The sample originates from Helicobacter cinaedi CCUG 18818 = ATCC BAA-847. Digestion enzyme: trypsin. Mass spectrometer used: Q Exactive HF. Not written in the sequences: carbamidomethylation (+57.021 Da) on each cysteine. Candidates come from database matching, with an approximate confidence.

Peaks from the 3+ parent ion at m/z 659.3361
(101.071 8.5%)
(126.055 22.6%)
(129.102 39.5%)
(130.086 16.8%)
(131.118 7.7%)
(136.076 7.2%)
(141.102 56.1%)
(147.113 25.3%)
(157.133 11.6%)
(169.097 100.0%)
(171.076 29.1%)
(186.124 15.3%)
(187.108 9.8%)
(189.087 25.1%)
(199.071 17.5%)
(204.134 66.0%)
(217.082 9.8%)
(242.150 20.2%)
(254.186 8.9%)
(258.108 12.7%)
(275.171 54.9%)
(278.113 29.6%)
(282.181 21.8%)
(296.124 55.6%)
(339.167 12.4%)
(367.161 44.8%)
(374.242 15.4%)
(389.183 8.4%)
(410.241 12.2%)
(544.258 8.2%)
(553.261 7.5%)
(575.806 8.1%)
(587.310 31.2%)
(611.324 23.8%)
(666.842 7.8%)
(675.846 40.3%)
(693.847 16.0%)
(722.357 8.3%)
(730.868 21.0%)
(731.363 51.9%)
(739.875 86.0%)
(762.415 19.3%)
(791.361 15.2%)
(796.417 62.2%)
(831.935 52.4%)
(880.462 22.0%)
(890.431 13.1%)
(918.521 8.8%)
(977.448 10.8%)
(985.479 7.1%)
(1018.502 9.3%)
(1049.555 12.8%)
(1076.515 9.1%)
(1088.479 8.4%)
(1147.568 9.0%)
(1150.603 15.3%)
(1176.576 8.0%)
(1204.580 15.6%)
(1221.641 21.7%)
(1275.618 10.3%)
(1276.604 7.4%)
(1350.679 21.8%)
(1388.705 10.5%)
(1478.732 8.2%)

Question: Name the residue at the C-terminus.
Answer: Lysine [K].

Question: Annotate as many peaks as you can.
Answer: 147.113 is y1 +K; 204.134 is y2 +G; 275.171 is y3 +A; 374.242 is y4 +V; 762.415 is y7 +PYQ; 918.521 is y8 +R; 1049.555 is y9 +M; 1150.603 is y10 +T; 575.806 is y10 2+; 1221.641 is y11 +A; 611.324 is y11 2+; 1350.679 is y12 +E; 675.846 is y12 2+; 1478.732 is y13 +Q; 739.875 is y13 2+; 796.417 is y14 2+ +I; 831.935 is y15 2+ +A; 880.462 is y16 2+ +P; 587.310 is y16 3+; 217.082 is b2 +ES; 129.102 is y1-H2O; 130.086 is y1-NH3; 186.124 is y2-H2O; 187.108 is y2-NH3; 666.842 is y12-H2O 2+; 730.868 is y13-H2O 2+; 731.363 is y13-NH3 2+; 199.071 is b2-H2O; 296.124 is b3-H2O; 367.161 is b4-H2O; 189.087 is a2; 141.102 is internal PA-CO; 169.097 is internal PA; 242.150 is internal IQ; 258.108 is internal QE; 282.181 is internal PAI; 389.183 is internal PYQ; 410.241 is internal PAIQ; 101.071 is imm Q; 136.076 is imm Y

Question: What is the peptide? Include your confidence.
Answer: ESPAIQEATMRPYQVAGK
Confidence: 0.99
Alternatives: -